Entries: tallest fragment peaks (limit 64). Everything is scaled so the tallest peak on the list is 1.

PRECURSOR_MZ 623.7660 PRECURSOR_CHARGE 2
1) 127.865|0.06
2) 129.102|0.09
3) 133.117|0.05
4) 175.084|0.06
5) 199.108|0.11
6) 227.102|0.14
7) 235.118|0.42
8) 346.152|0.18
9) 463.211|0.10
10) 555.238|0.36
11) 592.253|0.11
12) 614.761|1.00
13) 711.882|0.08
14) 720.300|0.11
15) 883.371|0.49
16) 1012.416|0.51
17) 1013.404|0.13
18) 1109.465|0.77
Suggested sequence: HPEYQEQC(+57.02)R
Match probability: 0.99
Error: -1.8 ppm
Matched intensity: 90%
Bonds covered: 6 of 8
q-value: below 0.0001
Organism: Homo sapiens
Residues the ladder does not order: Q7-R9
Annotated peaks: int(PE-28) (199.11); int(PE) (227.10); b2 (235.12); b3-18 (346.15); y3 (463.21); y8^2 (555.24); y4 (592.25); precursor-18^2 (614.76); y5 (720.30); y6 (883.37); y7 (1012.42); y8 (1109.47)

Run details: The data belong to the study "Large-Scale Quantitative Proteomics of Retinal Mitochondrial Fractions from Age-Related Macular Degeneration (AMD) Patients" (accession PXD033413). organism=Homo sapiens. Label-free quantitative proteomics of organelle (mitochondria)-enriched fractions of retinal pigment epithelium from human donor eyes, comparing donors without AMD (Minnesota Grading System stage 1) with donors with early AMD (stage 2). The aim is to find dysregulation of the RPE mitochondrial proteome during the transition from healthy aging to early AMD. The protease here was trypsin. Source instrument: Orbitrap Fusion Lumos.